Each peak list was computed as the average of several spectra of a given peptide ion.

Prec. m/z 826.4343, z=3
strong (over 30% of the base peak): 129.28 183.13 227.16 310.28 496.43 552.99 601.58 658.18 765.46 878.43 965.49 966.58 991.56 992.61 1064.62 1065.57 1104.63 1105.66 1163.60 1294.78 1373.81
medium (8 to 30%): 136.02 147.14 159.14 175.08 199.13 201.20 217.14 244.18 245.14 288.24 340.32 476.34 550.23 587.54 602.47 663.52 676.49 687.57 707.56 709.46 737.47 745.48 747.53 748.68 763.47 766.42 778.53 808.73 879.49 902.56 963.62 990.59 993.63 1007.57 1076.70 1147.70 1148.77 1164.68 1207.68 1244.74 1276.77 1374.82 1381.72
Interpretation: GHRVESVPELPLVVSDSAESIEK (99%)
Chemical formula: C107H177N29O38; Calculated monoisotopic mass: 2476.2809 Da; Explained intensity: 62%; Bonds covered: 13 of 22
Peak identities:
y1	147.14
y4	476.34
b9^2	496.43
b10^2	552.99
b11^2	601.58
b12^2	658.18
y6	676.49
y13^2	687.57
b13^2	707.56
a7	737.47
y7-H2O	745.48
b7-H2O	747.53
y7	763.47
b7	765.46
b7 iso1	766.42
y15^2	808.73
y8	878.43
y8 iso1	879.49
y9	965.49
y9 iso1	966.58
b9	991.56
b9 iso1	992.61
y10	1064.62
y10 iso1	1065.57
b10	1104.63
b10 iso1	1105.66
y11	1163.60
y11 iso1	1164.68
y12	1276.77
y13	1373.81
y13 iso1	1374.82

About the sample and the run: The biological source of the sample is Zea mays. Peptides were fragmented with HCD. The fragment scans are low resolution (about ±0.5 m/z).